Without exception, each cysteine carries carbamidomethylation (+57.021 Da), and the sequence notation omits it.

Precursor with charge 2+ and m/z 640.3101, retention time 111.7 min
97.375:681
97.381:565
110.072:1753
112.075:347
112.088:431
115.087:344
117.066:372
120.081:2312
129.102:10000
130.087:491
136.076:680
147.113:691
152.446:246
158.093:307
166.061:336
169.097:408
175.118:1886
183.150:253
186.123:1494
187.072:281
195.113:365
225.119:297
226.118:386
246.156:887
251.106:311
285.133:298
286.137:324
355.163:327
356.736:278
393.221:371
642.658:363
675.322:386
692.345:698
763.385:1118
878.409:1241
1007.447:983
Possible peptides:
- SGKEDAANNFAR | almost certain
Modifications: none; Share of listed intensity explained: 34%; Bonds covered: 7 of 11; Observed mass: 1278.606 Da; Peptide ends: one end was not made by the enzyme; Residues whose order the peaks leave open: S1-K3, A7-N9
Fragment matches: 175.118 y1, 246.156 y2, 393.221 y3, 692.345 y6, 763.385 y7, 878.409 y8, 1007.447 y9, 158.093 y1-NH3, 675.322 y6-NH3, 117.066 a2, 112.088 immonium R-NH3, 120.081 immonium F

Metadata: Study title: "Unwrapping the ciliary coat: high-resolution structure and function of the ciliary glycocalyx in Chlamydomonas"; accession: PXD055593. Sample: Chlamydomonas reinhardtii. Sample details: strain: M32; genotype: wild type; material: isolated cilia. Protein cleavage by trypsin. MS2 spectra: HCD, acquired on Q Exactive HF.